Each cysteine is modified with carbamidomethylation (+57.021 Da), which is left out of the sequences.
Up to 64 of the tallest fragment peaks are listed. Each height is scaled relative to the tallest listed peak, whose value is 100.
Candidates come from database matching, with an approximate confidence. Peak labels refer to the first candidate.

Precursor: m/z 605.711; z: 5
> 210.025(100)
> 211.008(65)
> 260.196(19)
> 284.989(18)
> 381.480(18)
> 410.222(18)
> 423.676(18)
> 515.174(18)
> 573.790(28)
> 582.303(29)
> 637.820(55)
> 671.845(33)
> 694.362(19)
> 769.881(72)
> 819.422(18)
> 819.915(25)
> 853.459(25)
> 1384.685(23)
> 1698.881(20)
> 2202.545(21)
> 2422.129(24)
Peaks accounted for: y2 = 260.196, y7 = 853.459, y13(2+) = 769.881, y14(2+) = 819.422, b9(2+) = 573.790, b10(2+) = 637.820, b11(2+) = 694.362
Call: TIRKPCQFDQIVDAQNEKYIEGMLK
Posterior probability: 0.90
Runners-up: n/a
Calculated mass: 3023.5209 Da
Explained intensity: 35%
Backbone bonds with an ion: 6 of 24
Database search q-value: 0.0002
Precursor neutral mass: 3023.519 Da
Order not shown by the fragments: T1-D9, D13-K18, Y19-M23, L24-K25

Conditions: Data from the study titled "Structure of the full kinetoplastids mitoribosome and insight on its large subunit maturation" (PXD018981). Organisms in this study: Leishmania tarentolae and Trypanosoma cruzi cruzi. The peptides result from digestion with trypsin. What were the spectra measured on? Q Exactive.